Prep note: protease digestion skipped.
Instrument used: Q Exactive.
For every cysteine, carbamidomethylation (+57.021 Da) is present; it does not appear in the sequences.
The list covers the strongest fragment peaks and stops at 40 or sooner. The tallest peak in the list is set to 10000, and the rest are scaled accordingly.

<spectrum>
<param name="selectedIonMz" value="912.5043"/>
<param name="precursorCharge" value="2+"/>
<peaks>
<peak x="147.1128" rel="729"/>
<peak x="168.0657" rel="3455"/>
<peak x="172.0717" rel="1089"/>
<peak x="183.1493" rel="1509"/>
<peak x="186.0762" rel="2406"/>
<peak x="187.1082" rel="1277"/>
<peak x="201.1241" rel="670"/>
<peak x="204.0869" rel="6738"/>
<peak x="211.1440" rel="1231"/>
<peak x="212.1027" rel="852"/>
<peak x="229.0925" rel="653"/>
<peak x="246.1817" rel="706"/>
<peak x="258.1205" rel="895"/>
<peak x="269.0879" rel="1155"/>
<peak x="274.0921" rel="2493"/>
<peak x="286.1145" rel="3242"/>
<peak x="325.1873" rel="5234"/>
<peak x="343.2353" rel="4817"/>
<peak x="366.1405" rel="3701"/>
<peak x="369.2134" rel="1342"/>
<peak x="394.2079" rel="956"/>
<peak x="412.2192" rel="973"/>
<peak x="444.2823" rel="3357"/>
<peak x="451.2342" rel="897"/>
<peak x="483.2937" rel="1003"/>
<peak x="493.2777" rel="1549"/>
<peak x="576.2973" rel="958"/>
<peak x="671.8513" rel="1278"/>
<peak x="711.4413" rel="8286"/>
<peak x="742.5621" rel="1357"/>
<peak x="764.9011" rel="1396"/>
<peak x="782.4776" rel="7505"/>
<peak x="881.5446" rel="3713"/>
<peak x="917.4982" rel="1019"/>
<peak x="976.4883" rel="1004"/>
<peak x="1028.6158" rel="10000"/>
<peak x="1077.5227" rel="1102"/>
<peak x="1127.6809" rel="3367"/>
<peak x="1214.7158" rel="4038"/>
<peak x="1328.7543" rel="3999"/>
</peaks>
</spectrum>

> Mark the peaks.
mz,ion
147.1128,y1
172.0717,b2
183.1493,int(PL-CO)
187.1082,int(SV)
201.1241,int(VT)
211.1440,int(PL)
212.1027,int(NP)
246.1817,y2
258.1205,a3
269.0879,b3-NH3
286.1145,b3
325.1873,int(NPL)
343.2353,y3
366.1405,b4-NH3
369.2134,int(PAVT)
412.2192,int(PLNS)
444.2823,y4
711.4413,y7
782.4776,y8
881.5446,y9
1028.6158,y10
1127.6809,y11
1214.7158,y12
1328.7543,y13

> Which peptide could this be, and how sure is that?
NGNPLNSVFVAPAVTPVK (99%)

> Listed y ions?
y1, y2, y3, y4, y7, y8, y9, y10, y11, y12 and y13.

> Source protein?
Cyclic GMP-AMP phosphodiesterase SMPDL3A (Smpdl3a, P70158, Mus musculus), residues 303 to 320.